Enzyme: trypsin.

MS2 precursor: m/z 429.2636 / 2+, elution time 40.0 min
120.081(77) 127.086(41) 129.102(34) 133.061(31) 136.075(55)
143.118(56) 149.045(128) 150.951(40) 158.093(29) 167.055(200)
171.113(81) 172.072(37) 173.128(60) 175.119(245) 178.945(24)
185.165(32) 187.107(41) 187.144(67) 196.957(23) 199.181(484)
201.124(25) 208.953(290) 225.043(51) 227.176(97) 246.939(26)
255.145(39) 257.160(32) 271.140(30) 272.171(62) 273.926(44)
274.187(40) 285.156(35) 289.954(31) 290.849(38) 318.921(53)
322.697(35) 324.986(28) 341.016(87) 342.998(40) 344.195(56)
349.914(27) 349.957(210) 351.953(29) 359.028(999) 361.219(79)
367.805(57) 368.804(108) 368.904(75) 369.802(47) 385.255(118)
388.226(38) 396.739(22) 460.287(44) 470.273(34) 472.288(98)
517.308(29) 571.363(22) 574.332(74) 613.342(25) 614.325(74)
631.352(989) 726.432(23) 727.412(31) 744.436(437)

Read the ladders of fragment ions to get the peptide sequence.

A precursor at m/z 429.2636 with charge 2+ means a neutral mass of 856.513 Da.

y ions in order from the C-terminus, measured from water plus a proton (19.018):
y1 175.119: +156.101 = R
y2 274.187: +99.068 = V
y3 361.219: +87.032 = S
y4 460.287: +99.068 = V
y5 574.332: +114.045 = N
y6 631.352: +57.020 = G
y7 744.436: +113.084 = L/I
Whole peptide (MH+) minus the last y ion: 113.08 = L/I

Peptide matched to the spectrum: ILGNVSVR, computed mass 856.513 Da. The ladders do not distinguish L from I.

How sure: almost certain, 99%
Fragment annotation: 175.119 (y1); 274.187 (y2); 361.219 (y3); 460.287 (y4); 574.332 (y5); 631.352 (y6); 744.436 (y7); 227.176 (b2); 158.093 (y1-17); 257.160 (y2-17); 344.195 (y3-17); 613.342 (y6-18); 614.325 (y6-17); 726.432 (y7-18); 727.412 (y7-17); 199.181 (a2); 143.118 (int(LG-28)); 171.113 (int(LG)); 172.072 (int(GN)); 187.107 (int(VS)); 271.140 (int(GNV)); 285.156 (int(LGN))